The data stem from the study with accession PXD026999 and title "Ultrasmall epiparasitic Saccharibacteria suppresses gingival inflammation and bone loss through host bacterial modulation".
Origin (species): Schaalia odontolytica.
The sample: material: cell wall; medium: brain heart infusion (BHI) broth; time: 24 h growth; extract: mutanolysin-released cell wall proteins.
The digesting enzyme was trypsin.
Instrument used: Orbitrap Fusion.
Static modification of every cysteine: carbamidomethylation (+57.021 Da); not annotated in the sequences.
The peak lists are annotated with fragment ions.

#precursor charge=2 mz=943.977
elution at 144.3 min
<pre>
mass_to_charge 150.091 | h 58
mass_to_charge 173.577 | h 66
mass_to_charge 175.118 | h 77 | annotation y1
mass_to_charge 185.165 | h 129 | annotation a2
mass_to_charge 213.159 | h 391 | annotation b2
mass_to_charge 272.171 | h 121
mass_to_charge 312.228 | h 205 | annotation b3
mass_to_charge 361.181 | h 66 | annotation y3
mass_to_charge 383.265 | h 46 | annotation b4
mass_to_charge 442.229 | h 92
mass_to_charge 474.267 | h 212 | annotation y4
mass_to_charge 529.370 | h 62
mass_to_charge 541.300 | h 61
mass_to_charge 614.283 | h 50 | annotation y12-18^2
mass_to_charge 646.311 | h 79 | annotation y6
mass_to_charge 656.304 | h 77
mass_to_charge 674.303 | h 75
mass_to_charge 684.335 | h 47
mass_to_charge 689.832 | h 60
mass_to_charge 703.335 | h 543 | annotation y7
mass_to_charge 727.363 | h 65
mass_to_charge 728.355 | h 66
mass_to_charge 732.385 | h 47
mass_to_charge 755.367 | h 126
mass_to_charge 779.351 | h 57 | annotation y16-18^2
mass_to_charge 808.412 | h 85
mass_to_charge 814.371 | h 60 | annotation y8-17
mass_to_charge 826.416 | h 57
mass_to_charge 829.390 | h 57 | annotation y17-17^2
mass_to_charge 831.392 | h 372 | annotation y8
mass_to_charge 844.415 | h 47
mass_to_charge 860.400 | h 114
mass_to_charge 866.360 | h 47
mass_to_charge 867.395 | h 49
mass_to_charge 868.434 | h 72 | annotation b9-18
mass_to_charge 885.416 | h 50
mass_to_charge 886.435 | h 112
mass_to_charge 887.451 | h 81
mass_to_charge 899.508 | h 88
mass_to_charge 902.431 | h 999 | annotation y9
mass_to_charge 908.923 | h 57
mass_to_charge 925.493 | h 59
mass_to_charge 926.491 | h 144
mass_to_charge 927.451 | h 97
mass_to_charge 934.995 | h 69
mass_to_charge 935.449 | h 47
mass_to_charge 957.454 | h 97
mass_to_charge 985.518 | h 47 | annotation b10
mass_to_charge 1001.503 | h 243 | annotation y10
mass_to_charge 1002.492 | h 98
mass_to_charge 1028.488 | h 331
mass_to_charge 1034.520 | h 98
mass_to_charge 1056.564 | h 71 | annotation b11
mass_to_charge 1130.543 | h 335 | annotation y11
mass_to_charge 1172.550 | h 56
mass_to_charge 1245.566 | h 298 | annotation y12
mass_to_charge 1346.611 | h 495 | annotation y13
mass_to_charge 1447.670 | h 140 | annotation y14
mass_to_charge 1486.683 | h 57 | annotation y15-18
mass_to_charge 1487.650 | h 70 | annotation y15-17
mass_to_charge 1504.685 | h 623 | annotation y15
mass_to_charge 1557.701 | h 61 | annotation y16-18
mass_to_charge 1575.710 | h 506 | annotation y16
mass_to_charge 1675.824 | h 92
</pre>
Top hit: VLVAGTTDEVAQGGDLGER
Probability correct: 99%
Modified residues: none
Molecular formula: C78H131N23O31
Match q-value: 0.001
Observed mass: 1885.939 Da